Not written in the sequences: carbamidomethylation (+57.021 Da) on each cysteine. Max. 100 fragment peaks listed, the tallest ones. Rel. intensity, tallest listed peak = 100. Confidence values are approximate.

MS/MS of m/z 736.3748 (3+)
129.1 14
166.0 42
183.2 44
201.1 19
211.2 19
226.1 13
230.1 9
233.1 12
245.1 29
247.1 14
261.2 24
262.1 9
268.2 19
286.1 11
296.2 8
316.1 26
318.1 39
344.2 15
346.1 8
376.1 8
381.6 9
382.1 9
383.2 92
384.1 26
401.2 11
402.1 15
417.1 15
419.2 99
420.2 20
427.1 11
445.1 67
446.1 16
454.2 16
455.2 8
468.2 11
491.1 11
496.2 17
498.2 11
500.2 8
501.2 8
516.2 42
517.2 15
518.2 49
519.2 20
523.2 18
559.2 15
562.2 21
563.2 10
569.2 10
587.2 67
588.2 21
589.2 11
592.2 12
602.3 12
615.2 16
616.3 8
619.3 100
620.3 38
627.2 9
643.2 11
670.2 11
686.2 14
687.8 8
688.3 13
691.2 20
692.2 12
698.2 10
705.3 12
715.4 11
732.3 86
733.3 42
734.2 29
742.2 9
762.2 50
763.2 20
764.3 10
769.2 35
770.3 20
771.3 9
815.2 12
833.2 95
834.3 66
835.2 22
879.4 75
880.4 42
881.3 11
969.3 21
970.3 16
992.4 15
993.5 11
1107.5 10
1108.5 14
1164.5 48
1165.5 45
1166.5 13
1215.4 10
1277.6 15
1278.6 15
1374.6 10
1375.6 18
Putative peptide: VM(ox)PM(ox)AEAAPLGDLFITVTGNK
Reliability: 99%
PTMs: oxidation on M2 and oxidation on M4
Formula: C97H159N23O31S2
Monoisotopic mass: 2206.1014 Da
Matched intensity: 51%
Bonds covered: 18 of 20
Protein: Adenosylhomocysteinase (ahcY, Q111K6)
Measured neutral mass: 2206.103 Da
Assignments: 261.2: y2, 318.1: y3, 419.2: y4, 518.2: y5, 619.3: y6, 732.3: y7, 879.4: y8, 992.4: y9, 1107.5: y10, 1164.5: y11, 1277.6: y12, 1374.6: y13, 688.3: y13++, 247.1: b2, 344.2: b3, 491.1: b4, 562.2: b5, 691.2: b6, 762.2: b7, 833.2: b8, 1215.4: b12, 401.2: y4-H2O, 402.1: y4-NH3, 501.2: y5-NH3, 602.3: y6-NH3, 715.4: y7-NH3, 815.2: b8-H2O, 316.1: a3, 420.2: y4 isotope, 519.2: y5 isotope, 563.2: b5 isotope, 620.3: y6 isotope, 733.3: y7 isotope, 763.2: b7 isotope, 834.3: b8 isotope, 880.4: y8 isotope, 993.5: y9 isotope, 1278.6: y12 isotope

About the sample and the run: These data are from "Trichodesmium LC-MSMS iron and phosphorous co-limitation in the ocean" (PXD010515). The sample originates from Trichodesmium erythraeum IMS101. Sample conditions: strain: IMS101. Cleaved with trypsin. Acquisition was done on Orbitrap Fusion. Fragment tolerance: 0.5 m/z.